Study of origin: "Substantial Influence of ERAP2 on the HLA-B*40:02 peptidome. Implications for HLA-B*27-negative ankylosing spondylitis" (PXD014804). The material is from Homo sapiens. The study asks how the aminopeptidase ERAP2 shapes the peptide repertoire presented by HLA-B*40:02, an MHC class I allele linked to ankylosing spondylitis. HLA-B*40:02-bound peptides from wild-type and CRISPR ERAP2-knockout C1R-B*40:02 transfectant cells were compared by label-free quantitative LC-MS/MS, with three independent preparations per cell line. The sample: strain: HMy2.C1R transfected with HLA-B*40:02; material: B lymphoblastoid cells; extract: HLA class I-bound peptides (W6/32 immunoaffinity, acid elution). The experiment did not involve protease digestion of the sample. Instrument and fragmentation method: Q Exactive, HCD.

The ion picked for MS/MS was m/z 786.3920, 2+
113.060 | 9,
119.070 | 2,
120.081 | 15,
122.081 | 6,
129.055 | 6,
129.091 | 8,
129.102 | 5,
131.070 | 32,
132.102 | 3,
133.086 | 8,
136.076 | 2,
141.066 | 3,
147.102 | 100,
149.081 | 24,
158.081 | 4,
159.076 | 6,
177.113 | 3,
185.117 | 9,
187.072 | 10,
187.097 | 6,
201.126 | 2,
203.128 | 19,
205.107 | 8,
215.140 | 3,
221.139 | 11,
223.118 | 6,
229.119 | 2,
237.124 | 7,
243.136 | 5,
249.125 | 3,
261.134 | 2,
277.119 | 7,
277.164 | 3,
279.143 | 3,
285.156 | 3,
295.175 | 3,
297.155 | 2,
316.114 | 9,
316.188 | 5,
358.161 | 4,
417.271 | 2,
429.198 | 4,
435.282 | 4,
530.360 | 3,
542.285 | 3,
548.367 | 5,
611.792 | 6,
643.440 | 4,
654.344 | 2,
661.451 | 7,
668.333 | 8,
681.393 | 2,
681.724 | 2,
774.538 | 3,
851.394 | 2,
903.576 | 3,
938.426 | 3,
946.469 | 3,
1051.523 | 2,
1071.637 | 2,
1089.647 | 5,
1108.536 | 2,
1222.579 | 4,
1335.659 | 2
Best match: FEIKM(+15.99)DASLGNLFA
ID confidence: fairly confident, 90%
Mods: oxidation on M5
Formula: C71H110N16O22S
Calculated mass: 1570.7701 Da
Mass error: -0.4 ppm
Intensity explained: 13%
Backbone bonds with an ion: 7 of 13
Protein match: Protein FAM3C (FAM3C, Q92520)
Order taken from the database: F1-E2, I3-A7, F13-A14
Marked peaks: 120.081 imm(F), 237.124 y(2), 249.125 a(2), 277.119 b(2), 611.792 b(11)++, 668.333 b(12)++, 851.394 b(7), 938.426 b(8), 1051.523 b(9), 1108.536 b(10), 1222.579 b(11), 1335.659 b(12)